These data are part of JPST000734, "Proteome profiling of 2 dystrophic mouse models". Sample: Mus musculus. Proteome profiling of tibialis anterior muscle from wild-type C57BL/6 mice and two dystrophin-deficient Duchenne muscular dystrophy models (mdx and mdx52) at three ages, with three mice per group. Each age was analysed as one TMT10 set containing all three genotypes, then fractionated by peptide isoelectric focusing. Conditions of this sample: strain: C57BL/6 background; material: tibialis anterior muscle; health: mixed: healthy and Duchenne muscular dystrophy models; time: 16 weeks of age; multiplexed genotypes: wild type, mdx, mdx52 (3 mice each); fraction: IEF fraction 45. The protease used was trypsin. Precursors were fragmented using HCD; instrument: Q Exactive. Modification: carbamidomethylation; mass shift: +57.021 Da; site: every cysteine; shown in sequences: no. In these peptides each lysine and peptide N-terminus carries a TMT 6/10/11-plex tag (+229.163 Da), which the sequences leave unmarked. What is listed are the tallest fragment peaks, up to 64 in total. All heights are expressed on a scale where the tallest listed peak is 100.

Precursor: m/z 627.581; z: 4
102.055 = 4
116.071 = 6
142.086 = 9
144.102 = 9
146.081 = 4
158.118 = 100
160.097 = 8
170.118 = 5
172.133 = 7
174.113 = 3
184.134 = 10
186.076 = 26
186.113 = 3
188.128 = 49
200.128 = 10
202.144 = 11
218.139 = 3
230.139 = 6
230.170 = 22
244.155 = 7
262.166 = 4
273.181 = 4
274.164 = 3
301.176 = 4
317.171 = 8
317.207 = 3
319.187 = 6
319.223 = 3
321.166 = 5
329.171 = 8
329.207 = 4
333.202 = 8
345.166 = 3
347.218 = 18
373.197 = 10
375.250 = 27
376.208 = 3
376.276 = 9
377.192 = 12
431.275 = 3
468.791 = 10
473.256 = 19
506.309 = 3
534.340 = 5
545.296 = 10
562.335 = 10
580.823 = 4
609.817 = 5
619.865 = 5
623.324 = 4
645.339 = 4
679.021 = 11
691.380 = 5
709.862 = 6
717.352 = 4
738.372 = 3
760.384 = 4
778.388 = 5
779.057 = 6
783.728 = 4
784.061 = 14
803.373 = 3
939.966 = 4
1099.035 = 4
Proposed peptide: GADSGGEKEEGANREGEK 99%
Mods: only the fixed ones | Chemical formula: C94[13C]12H174N27[15N]3O39 | Calculated mass: 2506.2868 Da | Matched intensity: 21% | Protein match: Protein PBDC1 (Pbdc1, Q9D0B6) | Species: Mus musculus | Observed mass: 2506.295 Da
Fragment matches: y1 = 376.28, y3 = 562.34, y4 = 691.38, y8++ = 545.30, y9++ = 609.82, y15+++ = 679.02, b3 = 473.26, b7 = 803.37, b8++ = 580.82, b9++ = 645.34, b10++ = 709.86, b11++ = 738.37, y2-H2O++ = 244.16, p-NH3++++ = 623.32, imm. E = 102.06, intact tag = 230.17